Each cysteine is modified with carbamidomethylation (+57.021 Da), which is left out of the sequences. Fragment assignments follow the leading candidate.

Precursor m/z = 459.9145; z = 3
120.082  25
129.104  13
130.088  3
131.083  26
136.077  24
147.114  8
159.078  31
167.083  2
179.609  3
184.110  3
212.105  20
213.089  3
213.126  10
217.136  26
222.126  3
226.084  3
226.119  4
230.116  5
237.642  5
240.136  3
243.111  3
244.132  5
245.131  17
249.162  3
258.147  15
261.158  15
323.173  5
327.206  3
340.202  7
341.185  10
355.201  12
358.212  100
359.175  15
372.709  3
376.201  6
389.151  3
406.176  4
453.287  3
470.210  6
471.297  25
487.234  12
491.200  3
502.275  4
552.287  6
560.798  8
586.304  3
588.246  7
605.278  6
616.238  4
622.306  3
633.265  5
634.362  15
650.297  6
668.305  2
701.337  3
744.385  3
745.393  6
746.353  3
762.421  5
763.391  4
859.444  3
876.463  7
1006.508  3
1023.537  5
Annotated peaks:
147.11  y1 +K
261.16  y2 +N
131.08  y2^2
358.21  y3 +P
179.61  y3^2
471.30  y4 +L
634.36  y5 +Y
762.42  y6 +Q
876.46  y7 +N
1023.54  y8 +F
560.80  y9^2 +P
159.08  b2 +SA
258.15  b3 +V
355.20  b4 +P
502.28  b5 +F
129.10  y1-H2O
130.09  y1-NH3
244.13  y2-NH3
340.20  y3-H2O
341.19  y3-NH3
453.29  y4-H2O
745.39  y6-NH3
859.44  y7-NH3
1006.51  y8-NH3
552.29  y9-NH3^2
240.14  b3-H2O
327.21  a4
184.11  int. PN-CO
212.11  int. PN
217.14  int. PF-CO
243.11  int. NQ
245.13  int. PF
359.18  int. PFN
406.18  int. NQY
487.23  int. PFNQ
650.30  int. PFNQY
120.08  imm. F
136.08  imm. Y
Candidate: SAVPFNQYLPNK
Match probability: 0.99
Modifications: none; Molecular formula: C64H96N16O18; Observed mass: 1376.722 Da

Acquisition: This one is from Homo sapiens. Enzyme used for proteolysis: trypsin. Note that fragmentation was by HCD.